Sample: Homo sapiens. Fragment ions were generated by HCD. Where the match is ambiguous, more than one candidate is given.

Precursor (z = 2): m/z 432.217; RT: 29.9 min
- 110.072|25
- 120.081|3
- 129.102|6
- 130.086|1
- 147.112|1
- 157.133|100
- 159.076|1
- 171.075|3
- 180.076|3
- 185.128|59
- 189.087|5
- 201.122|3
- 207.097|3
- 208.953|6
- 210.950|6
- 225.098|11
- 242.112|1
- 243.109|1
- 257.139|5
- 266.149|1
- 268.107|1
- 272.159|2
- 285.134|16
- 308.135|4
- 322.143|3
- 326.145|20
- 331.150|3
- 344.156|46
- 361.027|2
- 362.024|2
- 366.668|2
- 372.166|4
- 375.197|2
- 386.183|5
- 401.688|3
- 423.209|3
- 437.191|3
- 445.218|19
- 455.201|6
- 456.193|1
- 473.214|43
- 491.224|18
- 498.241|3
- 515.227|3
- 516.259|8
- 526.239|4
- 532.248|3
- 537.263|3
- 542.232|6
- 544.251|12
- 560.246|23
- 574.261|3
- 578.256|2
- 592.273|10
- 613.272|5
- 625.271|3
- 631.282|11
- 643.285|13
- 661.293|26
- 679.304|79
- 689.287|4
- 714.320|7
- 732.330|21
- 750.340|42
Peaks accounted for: [(207.097, "y2"), (344.156, "y3"), (491.224, "y4"), (592.273, "y5"), (679.304, "y6"), (750.340, "y7"), (185.128, "b2"), (272.159, "b3"), (189.087, "y2-H2O"), (326.145, "y3-H2O"), (473.214, "y4-H2O"), (574.261, "y5-H2O"), (661.293, "y6-H2O"), (331.150, "y6-H2O++"), (732.330, "y7-H2O"), (366.668, "y7-H2O++"), (157.133, "a2"), (423.209, "precursor-H2O++"), (159.076, "int AS"), (225.098, "int HS"), (257.139, "int FH-CO"), (285.134, "int FH"), (372.166, "int FHS"), (386.183, "int TFH"), (110.072, "H immonium"), (120.081, "F immonium")]
Proposed peptide: LASTFHST (0.99)
Monoisotopic mass: 862.4185 Da; Organism: Homo sapiens; Observed mass: 862.419 Da